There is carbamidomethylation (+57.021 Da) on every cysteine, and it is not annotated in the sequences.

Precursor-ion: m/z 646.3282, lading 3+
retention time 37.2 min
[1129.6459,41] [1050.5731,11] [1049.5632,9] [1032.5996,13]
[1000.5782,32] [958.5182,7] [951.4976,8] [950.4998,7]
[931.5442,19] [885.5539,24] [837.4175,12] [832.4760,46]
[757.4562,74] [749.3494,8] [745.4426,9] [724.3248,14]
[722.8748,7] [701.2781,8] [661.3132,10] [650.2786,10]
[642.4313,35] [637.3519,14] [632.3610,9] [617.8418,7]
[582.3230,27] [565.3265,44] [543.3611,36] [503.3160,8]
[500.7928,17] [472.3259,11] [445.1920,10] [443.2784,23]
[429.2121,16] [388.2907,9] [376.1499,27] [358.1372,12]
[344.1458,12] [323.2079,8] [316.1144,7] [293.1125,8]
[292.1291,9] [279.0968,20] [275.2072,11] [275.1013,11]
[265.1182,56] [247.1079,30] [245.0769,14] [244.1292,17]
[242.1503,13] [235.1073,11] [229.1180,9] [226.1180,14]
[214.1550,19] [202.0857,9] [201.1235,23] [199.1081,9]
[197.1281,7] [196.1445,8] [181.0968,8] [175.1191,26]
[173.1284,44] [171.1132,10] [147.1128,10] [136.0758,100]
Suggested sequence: EYTVEDAPTVSLEDIKK
How sure: 99%
PTMs: none
Molecular formula: C85H137N19O32
Share of listed intensity explained: 38%
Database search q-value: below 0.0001
Source protein: Transketolase (tkt, Q1CVV7)
Residues: 89-105
Precursor neutral mass: 1935.963 Da
Stretches of unproven order: E1-Y2, T3-V4, E5-A7
Ions assigned: 136.0758: imm(Y), 265.1182: a2+, 832.4760: y7+, 565.3265: y10++, 1129.6459: y10+, 376.1499: b3-H2O+, 931.5442: y8+, 1032.5996: y9+, 344.1458: int. VED, 275.2072: y2+, 275.1013: b2-H2O+, 445.1920: int. TVED, 147.1128: y1+, 388.2907: y3+, 632.3610: y5+, 745.4426: y6+, 503.3160: y4+, 293.1125: b2+, 722.8748: y13++, 316.1144: int. EDA
Probably mixed in: GAYDKDVAALLR (2+, m/z 646.35): 175.1191: y1+, 292.1291: b3+, 472.3259: y4+, 543.3611: y5+, 642.4313: y6+, 650.2786: b6+, 749.3494: b7+, 757.4562: y7+, 885.5539: y8+, 1000.5782: y9+

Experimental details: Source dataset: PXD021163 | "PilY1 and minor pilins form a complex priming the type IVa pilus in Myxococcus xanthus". The sample originates from Myxococcus xanthus DK 1622. The sample: strain: DK1622 derivative. Proteins were digested with trypsin. The instrument used was Q Exactive.